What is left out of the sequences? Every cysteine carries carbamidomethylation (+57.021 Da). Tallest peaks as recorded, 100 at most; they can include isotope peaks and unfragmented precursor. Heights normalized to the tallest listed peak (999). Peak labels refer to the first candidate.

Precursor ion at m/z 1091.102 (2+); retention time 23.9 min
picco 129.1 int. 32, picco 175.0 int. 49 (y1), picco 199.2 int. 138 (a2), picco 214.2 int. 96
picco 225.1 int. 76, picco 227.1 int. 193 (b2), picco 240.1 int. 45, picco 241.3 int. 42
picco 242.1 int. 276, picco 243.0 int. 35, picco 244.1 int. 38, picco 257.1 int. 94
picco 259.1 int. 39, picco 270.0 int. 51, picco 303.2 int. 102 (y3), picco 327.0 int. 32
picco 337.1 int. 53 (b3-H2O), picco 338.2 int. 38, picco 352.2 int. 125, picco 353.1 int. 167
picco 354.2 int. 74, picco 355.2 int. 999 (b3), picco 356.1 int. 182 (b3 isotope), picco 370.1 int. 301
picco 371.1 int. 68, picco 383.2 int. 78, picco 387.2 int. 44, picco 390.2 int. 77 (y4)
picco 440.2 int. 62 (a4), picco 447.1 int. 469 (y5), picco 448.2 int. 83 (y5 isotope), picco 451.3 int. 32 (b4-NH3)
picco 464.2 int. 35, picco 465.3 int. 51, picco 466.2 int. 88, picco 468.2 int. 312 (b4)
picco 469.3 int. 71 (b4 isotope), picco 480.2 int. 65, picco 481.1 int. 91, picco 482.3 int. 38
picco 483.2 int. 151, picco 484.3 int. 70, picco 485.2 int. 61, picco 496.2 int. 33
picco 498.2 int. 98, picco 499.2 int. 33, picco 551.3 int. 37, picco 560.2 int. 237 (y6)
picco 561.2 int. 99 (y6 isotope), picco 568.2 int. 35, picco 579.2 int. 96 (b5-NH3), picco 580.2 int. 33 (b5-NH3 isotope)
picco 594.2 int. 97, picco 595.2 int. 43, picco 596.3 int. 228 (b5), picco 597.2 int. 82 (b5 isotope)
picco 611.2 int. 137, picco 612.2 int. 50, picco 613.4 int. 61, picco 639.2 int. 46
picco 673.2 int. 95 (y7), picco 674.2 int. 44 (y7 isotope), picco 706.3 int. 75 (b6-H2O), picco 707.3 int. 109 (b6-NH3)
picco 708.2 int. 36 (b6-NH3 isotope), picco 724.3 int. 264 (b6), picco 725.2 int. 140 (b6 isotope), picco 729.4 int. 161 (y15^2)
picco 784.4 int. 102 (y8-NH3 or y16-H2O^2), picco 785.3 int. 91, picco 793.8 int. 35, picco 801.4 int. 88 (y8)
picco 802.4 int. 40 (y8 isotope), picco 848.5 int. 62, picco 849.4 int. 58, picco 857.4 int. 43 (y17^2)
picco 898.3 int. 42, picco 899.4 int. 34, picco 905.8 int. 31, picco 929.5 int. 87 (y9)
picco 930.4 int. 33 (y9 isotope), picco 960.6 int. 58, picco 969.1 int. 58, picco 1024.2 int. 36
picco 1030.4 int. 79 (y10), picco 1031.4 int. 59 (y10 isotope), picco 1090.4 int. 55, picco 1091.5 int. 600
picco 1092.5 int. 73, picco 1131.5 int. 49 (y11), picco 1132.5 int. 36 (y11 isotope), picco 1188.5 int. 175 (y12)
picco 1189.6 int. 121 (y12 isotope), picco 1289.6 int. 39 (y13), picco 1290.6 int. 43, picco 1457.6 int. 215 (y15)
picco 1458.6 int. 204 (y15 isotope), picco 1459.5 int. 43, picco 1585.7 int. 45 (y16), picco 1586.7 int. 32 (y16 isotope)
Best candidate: IIQLQQPATGTTQQIIGSGAR
Match probability: 0.99
Alternatives: none
Modified residues: none | Theoretical neutral mass: 2180.1913 Da | Backbone bonds with an ion: 17 of 20 | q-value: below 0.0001

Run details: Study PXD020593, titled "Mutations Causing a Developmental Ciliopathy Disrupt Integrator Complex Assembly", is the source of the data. Organisms in this study: Drosophila melanogaster and Homo sapiens. Digestion protease: trypsin. The instrument used was Orbitrap Fusion. Fragment m/z values are accurate only to about 0.5.